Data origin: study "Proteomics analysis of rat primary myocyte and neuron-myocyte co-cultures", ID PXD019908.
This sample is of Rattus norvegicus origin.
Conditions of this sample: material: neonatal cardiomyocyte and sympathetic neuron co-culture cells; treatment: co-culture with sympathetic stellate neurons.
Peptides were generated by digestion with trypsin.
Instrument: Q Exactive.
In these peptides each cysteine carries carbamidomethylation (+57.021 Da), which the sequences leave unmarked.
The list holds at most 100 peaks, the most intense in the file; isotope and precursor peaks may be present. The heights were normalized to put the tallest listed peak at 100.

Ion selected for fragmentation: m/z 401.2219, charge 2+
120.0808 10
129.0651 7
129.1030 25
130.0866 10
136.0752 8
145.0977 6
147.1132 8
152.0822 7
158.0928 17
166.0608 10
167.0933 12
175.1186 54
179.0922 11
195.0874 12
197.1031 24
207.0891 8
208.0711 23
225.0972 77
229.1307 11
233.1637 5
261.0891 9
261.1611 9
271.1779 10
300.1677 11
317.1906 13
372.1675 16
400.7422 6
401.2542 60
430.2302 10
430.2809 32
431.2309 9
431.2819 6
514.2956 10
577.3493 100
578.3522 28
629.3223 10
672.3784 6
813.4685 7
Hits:
- SHFIAAR: 95%
Modified residues: none
Formula: C36H56N12O9
Error: -0.1 ppm
Bonds covered: 4 of 6
Protein match: UDP-N-acetylglucosamine--dolichyl-phosphate N-acetylglucosaminephosphotransferase (Dpagt1, Q6P4Z8)
Protein positions: 36-42
Neutral mass: 800.429 Da
Residues the ladder does not order: S1-H2
Ions assigned: 175.1186 (y1) | 317.1906 (y3) | 430.2809 (y4) | 577.3493 (y5) | 225.0972 (b2) | 372.1675 (b3) | 158.0928 (y1-NH3) | 229.1307 (y2-NH3) | 300.1677 (y3-NH3) | 207.0891 (b2-H2O) | 197.1031 (a2) | 233.1637 (FI-CO internal) | 261.1611 (FI internal) | 120.0808 (immonium F) | 431.2819 (y4 iso1) | 578.3522 (y5 iso1)